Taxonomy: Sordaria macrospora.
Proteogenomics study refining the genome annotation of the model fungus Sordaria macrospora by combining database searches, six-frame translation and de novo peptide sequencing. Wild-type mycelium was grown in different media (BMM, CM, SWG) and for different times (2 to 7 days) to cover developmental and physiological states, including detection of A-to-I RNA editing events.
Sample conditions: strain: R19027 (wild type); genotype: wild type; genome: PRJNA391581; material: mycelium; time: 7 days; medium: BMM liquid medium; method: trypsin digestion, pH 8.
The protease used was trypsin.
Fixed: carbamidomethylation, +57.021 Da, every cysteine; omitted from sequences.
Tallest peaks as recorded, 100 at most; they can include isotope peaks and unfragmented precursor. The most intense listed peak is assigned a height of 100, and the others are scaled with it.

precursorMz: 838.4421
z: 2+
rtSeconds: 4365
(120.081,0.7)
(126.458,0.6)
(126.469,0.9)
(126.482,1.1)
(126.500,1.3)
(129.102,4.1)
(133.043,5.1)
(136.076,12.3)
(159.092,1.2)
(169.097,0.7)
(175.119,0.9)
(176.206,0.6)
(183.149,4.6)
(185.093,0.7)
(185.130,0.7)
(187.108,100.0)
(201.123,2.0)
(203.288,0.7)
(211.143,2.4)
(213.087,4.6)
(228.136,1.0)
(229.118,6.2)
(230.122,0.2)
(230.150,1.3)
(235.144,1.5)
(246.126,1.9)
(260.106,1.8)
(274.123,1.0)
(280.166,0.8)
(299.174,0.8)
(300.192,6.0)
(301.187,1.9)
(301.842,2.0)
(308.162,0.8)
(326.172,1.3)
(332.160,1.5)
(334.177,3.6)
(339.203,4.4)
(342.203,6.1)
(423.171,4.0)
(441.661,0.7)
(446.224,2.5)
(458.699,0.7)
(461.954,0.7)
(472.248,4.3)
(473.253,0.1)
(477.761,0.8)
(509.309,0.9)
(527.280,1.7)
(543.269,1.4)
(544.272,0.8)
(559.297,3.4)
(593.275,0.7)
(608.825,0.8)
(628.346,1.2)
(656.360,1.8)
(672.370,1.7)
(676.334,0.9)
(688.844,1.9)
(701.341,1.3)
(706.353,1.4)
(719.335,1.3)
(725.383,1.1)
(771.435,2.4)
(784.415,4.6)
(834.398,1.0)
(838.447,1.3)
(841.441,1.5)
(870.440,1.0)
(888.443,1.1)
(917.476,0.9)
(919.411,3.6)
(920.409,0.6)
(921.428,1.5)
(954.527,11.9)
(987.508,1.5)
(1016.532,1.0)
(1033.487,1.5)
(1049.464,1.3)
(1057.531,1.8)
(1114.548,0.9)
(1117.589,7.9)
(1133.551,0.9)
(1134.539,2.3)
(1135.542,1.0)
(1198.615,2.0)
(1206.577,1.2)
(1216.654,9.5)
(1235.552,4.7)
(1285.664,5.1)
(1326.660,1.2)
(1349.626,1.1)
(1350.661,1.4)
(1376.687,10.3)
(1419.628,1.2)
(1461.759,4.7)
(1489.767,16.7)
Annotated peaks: y2 at 187.11 | y3 at 300.19 | y5 at 559.30 | b2 at 230.15 | b4 at 446.22 | b6 at 656.36 | b7 at 784.42 | b8 at 841.44 | b9 at 954.53 | b9++ at 477.76 | b10 at 1117.59 | b11 at 1216.65 | b11++ at 608.83 | b12 at 1376.69 | b12++ at 688.84 | b13 at 1489.77 | y2-H2O at 169.10 | int(PI-CO) at 183.15 | int(DP-CO) at 185.09 | int(PI) at 211.14 | int(DP) at 213.09 | int(CL-CO) at 246.13 | int(VC) at 260.11 | int(CL) at 274.12 | int(DPI) at 326.17 | int(GLY) at 334.18 | int(PIQ) at 339.20 | int(YVC) at 423.17 | int(PIQGL) at 509.31 | int(PIQGLY) at 672.37 | imm(C(cam)) at 133.04 | imm(Y) at 136.08
Best candidate: TKTDPIQGLYVCLPA
Est. probability: 0.99
Theoretical neutral mass: 1674.8651 Da
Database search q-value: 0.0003
Observed mass: 1674.870 Da
Peptide ends: one end was not made by the enzyme